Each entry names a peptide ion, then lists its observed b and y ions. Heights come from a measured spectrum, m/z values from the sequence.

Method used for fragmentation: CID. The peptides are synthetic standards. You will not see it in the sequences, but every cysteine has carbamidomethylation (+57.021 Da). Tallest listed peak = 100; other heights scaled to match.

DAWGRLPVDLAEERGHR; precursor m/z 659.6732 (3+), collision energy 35
  [185.103,0.4] [y3 2+]
  [187.071,0.7] [b2]
  [263.154,15.8] [y4 2+]
  [293.640,1.0] [b5 2+]
  [312.178,6.9] [y2]
  [327.675,36.3] [y5 2+]
  [350.182,1.2] [b6 2+]
  [369.199,10.6] [y3]
  [373.151,3.2] [b3]
  [392.196,2.8] [y6 2+]
  [398.709,1.2] [b7 2+]
  [427.715,3.0] [y7 2+]
  [430.172,3.6] [b4]
  [448.243,2.8] [b8 2+]
  [505.756,3.2] [b9 2+]
  [525.300,7.2] [y4]
  [541.771,5.3] [y9 2+]
  [562.298,7.2] [b10 2+]
  [586.273,24.0] [b5]
  [591.305,3.0] [y10 2+]
  [597.817,19.9] [b11 2+]
  [639.831,62.9] [y11 2+]
  [654.343,0.1] [y5]
  [662.338,1.9] [b12 2+]
  [696.373,27.8] [y12 2+]
  [699.357,9.3] [b6]
  [726.859,13.0] [b13 2+]
  [774.424,4.7] [y13 2+]
  [783.386,7.9] [y6]
  [796.410,5.5] [b7]
  [804.910,7.6] [b14 2+]
  [833.421,18.9] [b15 2+]
  [854.423,4.5] [y7]
  [895.478,27.3] [b8]
  [901.950,75.6] [b16 2+]
  [931.493,2.1] [y16 2+]
  [967.507,2.5] [y8]
  [1010.505,100.0] [b9]
  [1082.534,0.8] [y9]
  [1123.589,3.5] [b10]
  [1181.602,0.2] [y10]
  [1194.627,2.5] [b11]
  [1278.655,0.3] [y11]
  [1323.669,11.2] [b12]
  [1391.739,0.3] [y12]
  [1452.712,5.3] [b13]
  [1608.813,0.1] [b14]
  [1665.834,0.1] [b15]

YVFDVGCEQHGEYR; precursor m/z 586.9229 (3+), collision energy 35
  [175.119,0.1] [y1]
  [234.116,0.4] [y3 2+]
  [263.139,5.6] [b2]
  [331.156,0.2] [y5 2+]
  [338.182,0.9] [y2]
  [395.186,0.1] [y6 2+]
  [410.207,0.7] [b3]
  [467.225,0.1] [y3]
  [524.246,0.4] [y4]
  [525.234,1.4] [b4]
  [539.722,1.1] [y8 2+]
  [568.233,14.1] [y9 2+]
  [617.767,6.5] [y10 2+]
  [618.261,6.5] [b10 2+]
  [624.303,1.8] [b5]
  [661.305,0.3] [y5]
  [675.281,9.4] [y11 2+]
  [681.324,0.3] [b6]
  [711.293,1.3] [b12 2+]
  [748.815,100.0] [y12 2+]
  [789.364,0.3] [y6]
  [798.349,2.8] [y13 2+]
  [841.355,0.1] [b7]
  [918.406,0.1] [y7]
  [970.398,0.2] [b8]
  [1098.456,0.1] [b9]
  [1135.458,0.1] [y9]

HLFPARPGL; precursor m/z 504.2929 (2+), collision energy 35
  [189.123,0.7] [y2]
  [251.150,38.1] [b2]
  [257.161,0.3] [y5 2+]
  [286.176,5.5] [y3]
  [305.687,2.2] [y6 2+]
  [361.708,0.8] [b6 2+]
  [379.221,0.9] [y7 2+]
  [398.219,45.8] [b3]
  [410.235,1.0] [b7 2+]
  [435.763,1.0] [y8 2+]
  [442.277,1.4] [y4]
  [495.271,23.0] [b4]
  [513.314,0.6] [y5]
  [566.309,0.7] [b5]
  [610.367,100.0] [y6]
  [722.410,3.3] [b6]
  [757.436,66.7] [y7]
  [819.462,0.2] [b7]
  [870.520,10.6] [y8]
  [876.484,0.4] [b8]

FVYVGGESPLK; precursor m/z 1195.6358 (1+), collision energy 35
  [357.250,13.4] [y3]
  [410.207,13.5] [b3]
  [444.282,79.9] [y4]
  [509.276,8.6] [b4]
  [566.297,5.7] [b5]
  [573.324,7.0] [y5]
  [623.319,8.2] [b6]
  [630.346,39.9] [y6]
  [687.367,100.0] [y7]
  [752.361,12.3] [b7]
  [786.436,57.9] [y8]
  [839.393,32.5] [b8]
  [936.446,7.4] [b9]
  [949.499,98.1] [y9]
  [1048.567,7.5] [y10]
  [1049.530,30.7] [b10]

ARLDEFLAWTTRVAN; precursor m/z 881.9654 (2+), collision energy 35
  [341.230,2.8] [b3]
  [423.229,1.7] [b7 2+]
  [456.257,100.0] [b4]
  [459.267,3.1] [y4]
  [560.315,4.4] [y5]
  [585.299,32.5] [b5]
  [602.311,3.5] [b10 2+]
  [654.341,0.6] [y11 2+]
  [661.363,14.1] [y6]
  [711.854,2.7] [y12 2+]
  [730.886,52.3] [b12 2+]
  [732.367,21.4] [b6]
  [768.396,3.7] [y13 2+]
  [780.420,27.4] [b13 2+]
  [815.939,89.2] [b14 2+]
  [845.452,25.9] [b7]
  [846.447,15.0] [y14 2+]
  [847.442,20.6] [y7]
  [916.489,26.7] [b8]
  [918.479,15.9] [y8]
  [1031.563,6.5] [y9]
  [1102.568,20.1] [b9]
  [1178.632,27.6] [y10]
  [1203.616,7.0] [b10]
  [1304.663,2.5] [b11]
  [1307.674,64.4] [y11]
  [1422.701,5.7] [y12]
  [1535.785,9.0] [y13]

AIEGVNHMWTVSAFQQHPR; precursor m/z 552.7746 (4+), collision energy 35
  [175.119,2.2] [y1]
  [185.128,46.3] [b2]
  [205.119,0.5] [y3 2+]
  [222.454,0.5] [y5 3+]
  [269.148,1.5] [y4 2+]
  [271.477,1.0] [y6 3+]
  [272.172,7.8] [y2]
  [295.156,1.0] [y7 3+]
  [314.171,14.4] [b3]
  [324.167,5.2] [y8 3+]
  [333.178,1.3] [y5 2+]
  [357.189,6.7] [y9 3+]
  [361.185,3.1] [b7 2+]
  [371.193,4.4] [b4]
  [390.872,5.6] [y10 3+]
  [406.712,7.2] [y6 2+]
  [409.231,5.0] [y3]
  [426.705,5.0] [b8 2+]
  [442.230,11.0] [y7 2+]
  [452.898,4.2] [y11 3+]
  [470.261,11.7] [b5]
  [485.746,40.0] [y8 2+]
  [496.579,14.1] [y12 3+]
  [519.745,14.6] [b9 2+]
  [535.281,100.0] [y9 2+]
  [542.265,12.7] [y13 3+]
  [570.269,7.0] [b10 2+]
  [580.279,52.1] [y14 3+]
  [584.304,2.4] [b6]
  [585.804,27.1] [y10 2+]
  [613.302,36.0] [y15 3+]
  [619.803,3.9] [b11 2+]
  [646.309,10.7] [b17 3+]
  [663.319,10.2] [b12 2+]
  [665.348,14.4] [y5]
  [678.660,17.3] [b18 3+]
  [678.844,17.3] [y11 2+]
  [698.838,57.0] [b13 2+]
  [721.363,4.2] [b7]
  [744.364,7.4] [y12 2+]
  [772.372,3.7] [b14 2+]
  [812.416,3.7] [y6]
  [812.894,3.7] [y13 2+]
  [836.401,1.8] [b15 2+]
  [852.403,2.5] [b8]
  [869.915,2.7] [y14 2+]
  [883.453,1.2] [y7]
  [900.430,0.7] [b16 2+]
  [919.449,2.5] [y15 2+]
  [947.960,0.3] [y16 2+]
  [970.485,0.8] [y8]
  [1017.486,0.1] [b18 2+]
  [1038.483,1.2] [b9]
  [1069.554,0.1] [y9]
  [1139.530,1.2] [b10]
  [1325.631,0.2] [b12]
  [1487.721,0.2] [y12]

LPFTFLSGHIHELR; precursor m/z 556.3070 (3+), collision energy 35
  [175.119,1.5] [y1]
  [211.144,6.2] [b2]
  [277.656,1.7] [y4 2+]
  [288.203,15.8] [y2]
  [334.198,2.7] [y5 2+]
  [358.213,2.7] [b3]
  [402.727,0.9] [y6 2+]
  [417.246,2.6] [y3]
  [431.238,5.0] [y7 2+]
  [459.260,2.0] [b4]
  [474.754,10.4] [y8 2+]
  [500.766,10.7] [b9 2+]
  [531.296,15.2] [y9 2+]
  [554.305,0.2] [y4]
  [604.830,33.3] [y10 2+]
  [606.329,9.4] [b5]
  [625.838,3.7] [b11 2+]
  [655.354,47.3] [y11 2+]
  [667.389,3.4] [y5]
  [690.359,19.2] [b12 2+]
  [719.413,6.1] [b6]
  [728.888,100.0] [y12 2+]
  [746.901,1.3] [b13 2+]
  [777.415,43.1] [y13 2+]
  [804.448,0.6] [y6]
  [806.445,0.7] [b7]
  [861.469,1.1] [y7]
  [863.466,0.5] [b8]
  [948.501,1.5] [y8]
  [1000.525,1.7] [b9]
  [1061.585,0.3] [y9]
  [1113.609,0.8] [b10]
  [1208.653,0.2] [y10]
  [1379.711,0.1] [b12]
  [1456.770,0.1] [y12]